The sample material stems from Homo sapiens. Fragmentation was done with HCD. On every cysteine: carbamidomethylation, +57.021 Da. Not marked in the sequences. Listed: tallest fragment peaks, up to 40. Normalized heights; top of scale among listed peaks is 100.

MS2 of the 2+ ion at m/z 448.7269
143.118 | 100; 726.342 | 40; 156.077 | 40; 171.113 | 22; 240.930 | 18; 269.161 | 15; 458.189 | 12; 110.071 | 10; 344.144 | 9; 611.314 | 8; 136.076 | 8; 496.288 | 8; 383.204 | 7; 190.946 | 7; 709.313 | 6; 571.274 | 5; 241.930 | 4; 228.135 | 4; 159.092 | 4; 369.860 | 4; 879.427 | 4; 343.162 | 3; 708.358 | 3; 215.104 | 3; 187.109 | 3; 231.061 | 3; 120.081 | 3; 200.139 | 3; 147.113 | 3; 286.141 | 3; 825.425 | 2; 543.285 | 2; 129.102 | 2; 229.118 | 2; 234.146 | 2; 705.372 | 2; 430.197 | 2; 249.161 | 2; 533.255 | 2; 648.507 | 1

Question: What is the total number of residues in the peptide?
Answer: 8 amino acid residues.

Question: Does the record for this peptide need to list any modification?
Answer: No, there is none to report.

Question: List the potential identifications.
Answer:
1. AVDDLNLH (99%)

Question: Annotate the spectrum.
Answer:
156.077,y1+
269.161,y2+
383.204,y3+
496.288,y4+
611.314,y5+
726.342,y6+
171.113,b2+
286.141,b3+
709.313,y6-NH3+
143.118,a2+
187.109,int(VD-CO)
200.139,int(LN-CO)
215.104,int(VD)
228.135,int(LN)
229.118,int(DL)
231.061,int(DD)
343.162,int(DLN)
344.144,int(DDL)
458.189,int(DDLN)
110.071,immonium H

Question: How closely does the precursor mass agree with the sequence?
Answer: The computed m/z is 448.7272; the error is therefore -0.8 ppm.

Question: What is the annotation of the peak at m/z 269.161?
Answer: What appears at m/z 269.161 is y2+, namely the last 2 residues (LH), charge 1+.